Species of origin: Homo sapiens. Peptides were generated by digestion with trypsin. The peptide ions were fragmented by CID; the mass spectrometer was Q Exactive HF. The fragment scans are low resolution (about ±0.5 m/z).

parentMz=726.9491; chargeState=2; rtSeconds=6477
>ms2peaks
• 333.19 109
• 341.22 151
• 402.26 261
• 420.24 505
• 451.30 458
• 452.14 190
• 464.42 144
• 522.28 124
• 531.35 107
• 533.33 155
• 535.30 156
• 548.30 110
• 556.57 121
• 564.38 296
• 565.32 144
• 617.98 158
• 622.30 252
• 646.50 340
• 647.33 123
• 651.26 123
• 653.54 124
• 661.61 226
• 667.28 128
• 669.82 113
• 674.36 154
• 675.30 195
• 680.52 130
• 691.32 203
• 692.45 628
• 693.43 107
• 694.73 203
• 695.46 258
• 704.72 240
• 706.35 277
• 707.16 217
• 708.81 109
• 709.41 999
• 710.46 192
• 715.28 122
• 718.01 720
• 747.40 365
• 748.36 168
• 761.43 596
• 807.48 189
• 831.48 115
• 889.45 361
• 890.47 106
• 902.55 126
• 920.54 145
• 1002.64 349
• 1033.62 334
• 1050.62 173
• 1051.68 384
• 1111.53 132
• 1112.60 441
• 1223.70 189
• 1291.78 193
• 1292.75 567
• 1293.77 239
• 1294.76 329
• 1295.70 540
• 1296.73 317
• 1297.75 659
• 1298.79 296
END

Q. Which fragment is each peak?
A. 420.24 b1; 451.30 y1; 452.14 y1 M+1; 533.33 b2; 564.38 y2; 565.32 y2 M+1; 646.50 b3; 647.33 b3 M+1; 674.36 y3-18; 692.45 y3; 693.43 y3 M+1; 718.01 precursor-18^2+; 761.43 b4; 807.48 y4; 889.45 b5; 890.47 b5 M+1; 902.55 y5-18; 920.54 y5; 1002.64 b6; 1033.62 y6

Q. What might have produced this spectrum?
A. [TMTpro]-DLLDQLK[TMTpro]
Certainty: 99%

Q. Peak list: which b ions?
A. b1, b2, b3, b4, b5 and b6.

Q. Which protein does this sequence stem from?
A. NF-kappa-B-repressing factor (NKRF, O15226), residues 668 to 674; number of other genes with the same peptide: 1.

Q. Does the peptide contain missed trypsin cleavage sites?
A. It has none.